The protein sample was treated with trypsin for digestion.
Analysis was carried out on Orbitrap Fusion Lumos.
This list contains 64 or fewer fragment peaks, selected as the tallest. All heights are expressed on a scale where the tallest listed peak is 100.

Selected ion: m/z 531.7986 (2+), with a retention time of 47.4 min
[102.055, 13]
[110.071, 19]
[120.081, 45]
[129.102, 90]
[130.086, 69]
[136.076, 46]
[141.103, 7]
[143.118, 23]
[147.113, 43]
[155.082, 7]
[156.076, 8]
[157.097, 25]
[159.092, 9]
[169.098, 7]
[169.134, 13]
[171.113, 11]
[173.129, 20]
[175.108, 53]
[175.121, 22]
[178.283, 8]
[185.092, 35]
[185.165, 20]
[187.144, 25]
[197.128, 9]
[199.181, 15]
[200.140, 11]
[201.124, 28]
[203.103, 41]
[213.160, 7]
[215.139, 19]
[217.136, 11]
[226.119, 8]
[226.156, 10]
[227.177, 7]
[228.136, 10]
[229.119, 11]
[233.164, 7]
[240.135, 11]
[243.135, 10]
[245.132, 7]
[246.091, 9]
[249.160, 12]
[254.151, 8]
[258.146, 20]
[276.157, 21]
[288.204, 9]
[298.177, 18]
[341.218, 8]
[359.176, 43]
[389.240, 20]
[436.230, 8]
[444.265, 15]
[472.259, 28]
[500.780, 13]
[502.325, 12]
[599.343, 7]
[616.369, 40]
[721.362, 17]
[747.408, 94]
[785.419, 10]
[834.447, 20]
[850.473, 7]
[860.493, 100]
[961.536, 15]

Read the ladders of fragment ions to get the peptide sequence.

Precursor m/z = 531.7986, charge = 2+, neutral mass = 1061.583 Da.

y series, read from the C-terminus, beginning at water plus a proton (19.018):
y1 147.113: +128.095 = K
y2 276.157: +129.044 = E
y3 389.240: +113.083 = L/I
y4 502.325: +113.085 = L/I
y5 616.369: +114.044 = N
y6 747.408: +131.039 = M
y7 860.493: +113.085 = L/I
y8 961.536: +101.043 = T
Gap from the last y ion to MH+: 101.05 = T

With a calculated mass of 1061.579 Da, TTLMNLIEK is the matched peptide. Caveat: nothing in these steps tells L from I.

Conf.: 99%
Identified fragments: y1 +K at 147.113; y2 +E at 276.157; y3 +I at 389.240; y4 +L at 502.325; y5 +N at 616.369; y6 +M at 747.408; y7 +L at 860.493; y8 +T at 961.536; b2 +TT at 203.103; y1-H2O at 129.102; y1-NH3 at 130.086; y2-H2O at 258.146; y5-NH3 at 599.343; b2-H2O at 185.092; b3-H2O at 298.177; a2 at 175.108; internal TL-CO at 187.144; internal TL-H2O at 197.128; internal LI-CO at 199.181; internal NL-CO at 200.140; internal TL at 215.139; internal LM-CO at 217.136; internal LI at 227.177; internal NL at 228.136; internal IE at 243.135; internal LM at 245.132; internal MN at 246.091; internal NLI at 341.218; internal LMN at 359.176; internal LMNL at 472.259; immonium E at 102.055